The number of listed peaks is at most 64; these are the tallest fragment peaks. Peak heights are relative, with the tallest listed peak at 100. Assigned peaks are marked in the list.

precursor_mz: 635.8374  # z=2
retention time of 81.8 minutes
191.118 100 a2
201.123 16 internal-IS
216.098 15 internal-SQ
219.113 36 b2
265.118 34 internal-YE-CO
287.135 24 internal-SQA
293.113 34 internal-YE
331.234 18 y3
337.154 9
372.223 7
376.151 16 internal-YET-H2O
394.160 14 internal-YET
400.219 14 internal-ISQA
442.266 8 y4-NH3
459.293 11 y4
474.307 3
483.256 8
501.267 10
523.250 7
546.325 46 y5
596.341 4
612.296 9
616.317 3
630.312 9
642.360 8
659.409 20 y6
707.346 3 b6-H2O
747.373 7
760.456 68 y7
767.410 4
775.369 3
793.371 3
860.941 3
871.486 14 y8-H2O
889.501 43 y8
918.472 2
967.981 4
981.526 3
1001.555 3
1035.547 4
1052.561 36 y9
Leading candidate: AFYETISQAIK
Est. probability: 0.99
Next best: nothing close
Molecular formula: C59H91N13O18 | Monoisotopic mass: 1269.6605 Da | Mass error: -0.2 ppm | Matched intensity: 84% | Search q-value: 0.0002 | Protein match: Apolipoprotein A-I (APOA1, B5XBH3) | Taxon: Salmo salar | Measured neutral mass: 1269.660 Da

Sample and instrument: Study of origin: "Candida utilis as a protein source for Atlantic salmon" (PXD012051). Organism: Salmo salar. Plasma diluted to 40 µg protein, in-solution trypsin digestion, ZipTip C18 cleanup; nanoLC on 50 cm Acclaim PepMap C18 coupled to Q Exactive, DDA top-10 HCD, label-free MS1 quantification with MaxQuant. Sample details: material: blood plasma. The proteins were cleaved with trypsin. Instrument of acquisition: Q Exactive.